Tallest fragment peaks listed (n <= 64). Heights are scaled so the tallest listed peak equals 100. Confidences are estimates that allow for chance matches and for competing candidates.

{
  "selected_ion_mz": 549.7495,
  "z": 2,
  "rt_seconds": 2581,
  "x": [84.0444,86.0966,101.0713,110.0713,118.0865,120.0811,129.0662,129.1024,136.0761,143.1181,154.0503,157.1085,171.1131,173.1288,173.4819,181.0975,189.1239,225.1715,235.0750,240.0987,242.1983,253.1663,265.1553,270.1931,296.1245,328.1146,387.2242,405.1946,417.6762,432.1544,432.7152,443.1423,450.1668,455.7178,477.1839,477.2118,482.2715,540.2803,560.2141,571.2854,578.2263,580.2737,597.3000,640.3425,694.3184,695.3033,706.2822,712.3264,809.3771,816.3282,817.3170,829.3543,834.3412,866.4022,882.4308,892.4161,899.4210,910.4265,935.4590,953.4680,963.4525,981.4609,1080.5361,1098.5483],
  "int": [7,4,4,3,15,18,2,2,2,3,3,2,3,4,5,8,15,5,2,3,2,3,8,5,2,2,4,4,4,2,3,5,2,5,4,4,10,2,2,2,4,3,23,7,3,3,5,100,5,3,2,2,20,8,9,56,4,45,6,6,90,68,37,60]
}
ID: SM(+15.99)GGTQQQFV
Est. probability: 90%
Modifications: oxidation on M2 | Elemental formula: C45H71N13O17S | Error: +3.0 ppm | Share of listed intensity explained: 13% | Cleavages seen: 6 of 9 | Organism: Homo sapiens | Stretches of unproven order: S1-M2, G3-T5
Annotated peaks:
- 84.0444: imm. Q-NH3
- 101.0713: imm. Q
- 118.0865: y1
- 120.0811: imm. F
- 235.0750: b2
- 265.1553: y2
- 432.1544: b5-H2O
- 450.1668: b5
- 560.2141: b6-H2O
- 578.2263: b6
- 706.2822: b7
- 816.3282: b8-H2O
- 817.3170: b8-NH3
- 834.3412: b8
Probably mixed in: RLPDDDPTAV/2 at m/z 549.78, with y2 189.1239, b2 270.1931, y4 387.2242, b4 482.2715, b5 597.3000, b6 712.3264, b7 809.3771, y8 829.3543, b8 910.4265, b9 981.4609

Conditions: This sample is of Homo sapiens origin. Sample conditions: run type: fraction series; strain: SK-N-MC expressing HLA-A*02:01; material: cells; health: Ewing sarcoma; treatment: untreated; extract: HLA class I peptides (bb7.2 immunoprecipitation); fraction: 4. No enzymatic digestion preceded the measurement of these peptides. Instrument | Orbitrap Fusion.